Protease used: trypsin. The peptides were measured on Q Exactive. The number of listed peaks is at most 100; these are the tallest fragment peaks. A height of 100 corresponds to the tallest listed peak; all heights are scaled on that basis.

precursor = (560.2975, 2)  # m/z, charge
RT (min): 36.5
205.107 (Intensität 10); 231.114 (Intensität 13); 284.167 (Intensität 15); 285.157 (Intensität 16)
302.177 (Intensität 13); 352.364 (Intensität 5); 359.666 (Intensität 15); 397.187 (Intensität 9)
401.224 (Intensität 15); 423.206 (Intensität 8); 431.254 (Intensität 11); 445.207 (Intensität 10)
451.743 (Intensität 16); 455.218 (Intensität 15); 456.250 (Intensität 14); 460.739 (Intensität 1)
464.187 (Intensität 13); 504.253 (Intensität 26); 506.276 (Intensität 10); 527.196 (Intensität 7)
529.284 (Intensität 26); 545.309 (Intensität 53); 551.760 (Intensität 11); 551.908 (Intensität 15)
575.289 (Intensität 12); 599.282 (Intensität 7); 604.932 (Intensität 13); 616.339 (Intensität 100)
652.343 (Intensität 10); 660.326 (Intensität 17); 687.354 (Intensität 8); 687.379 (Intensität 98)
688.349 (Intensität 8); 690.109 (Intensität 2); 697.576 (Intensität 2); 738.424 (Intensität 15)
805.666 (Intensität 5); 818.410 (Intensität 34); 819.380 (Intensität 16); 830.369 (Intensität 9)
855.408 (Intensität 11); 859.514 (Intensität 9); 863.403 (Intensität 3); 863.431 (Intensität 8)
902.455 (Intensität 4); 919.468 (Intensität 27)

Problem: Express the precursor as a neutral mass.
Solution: 1118.580 Da, found by subtracting 1.00728 from the m/z and multiplying the difference by 2.

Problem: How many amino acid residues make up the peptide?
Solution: 10 residues in total.

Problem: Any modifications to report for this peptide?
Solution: Modifications to report: none.

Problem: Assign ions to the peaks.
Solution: 545.31 is y4, 616.34 is y5 +A, 687.38 is y6 +A, 818.41 is y7 +M, 919.47 is y8 +T, 302.18 is b3 +SLT, 504.25 is b5 +MA, 575.29 is b6 +A, 902.46 is y8-NH3

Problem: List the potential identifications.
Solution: SLTMAALEQR
Posterior probability: 0.99

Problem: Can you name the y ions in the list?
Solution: y4, y5, y6, y7 and y8.

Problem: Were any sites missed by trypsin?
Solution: No missed sites.

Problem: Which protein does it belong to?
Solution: Citrate synthase (CHLRE_12g514750v5, A8JHC9), residues 454 to 463.

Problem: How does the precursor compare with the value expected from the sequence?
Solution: The computed m/z is 560.2950; the error is therefore +4.5 ppm.